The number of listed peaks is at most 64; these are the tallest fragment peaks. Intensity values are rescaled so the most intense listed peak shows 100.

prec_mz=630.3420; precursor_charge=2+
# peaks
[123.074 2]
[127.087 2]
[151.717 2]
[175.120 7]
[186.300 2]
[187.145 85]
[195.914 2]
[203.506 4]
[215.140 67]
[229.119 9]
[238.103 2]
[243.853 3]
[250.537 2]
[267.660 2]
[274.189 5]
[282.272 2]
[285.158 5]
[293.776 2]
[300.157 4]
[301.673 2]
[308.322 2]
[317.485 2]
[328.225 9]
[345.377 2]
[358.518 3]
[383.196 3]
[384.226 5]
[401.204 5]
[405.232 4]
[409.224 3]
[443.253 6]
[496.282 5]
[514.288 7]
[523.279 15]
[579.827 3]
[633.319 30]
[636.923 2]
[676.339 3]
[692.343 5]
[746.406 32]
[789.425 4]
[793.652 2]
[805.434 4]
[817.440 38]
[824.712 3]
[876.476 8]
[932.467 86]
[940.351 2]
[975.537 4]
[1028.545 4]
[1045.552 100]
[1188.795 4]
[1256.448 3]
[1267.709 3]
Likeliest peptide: TLLDALNNMVR
Reliability: 99%
Modifications: none; Molecular formula: C53H94N16O17S; Mass error: -0.7 ppm; Explained intensity: 83%; Backbone bonds with an ion: 9 of 10; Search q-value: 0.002
Assignments: 175.120 y1, 187.145 a2, 215.140 b2, 229.119 internal LD, 274.189 y2, 300.157 internal LDA, 328.225 b3, 405.232 y3, 409.224 y7++, 443.253 b4, 496.282 b5-H2O, 514.288 b5, 523.279 y9++, 579.827 y10++, 633.319 y5, 746.406 y6, 817.440 y7, 932.467 y8, 1045.552 y9

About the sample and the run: Sample from Diplonema papillatum. Conditions of this sample: strain: ATCC 50162; material: cells; medium: ocean salt medium with 1% horse serum and 0.04% yeast extract; time: late exponential phase. For digestion, trypsin was used. Measured on LTQ Orbitrap Elite. Processing: isotope clusters collapsed and converted to charge 1; other peaks left as measured.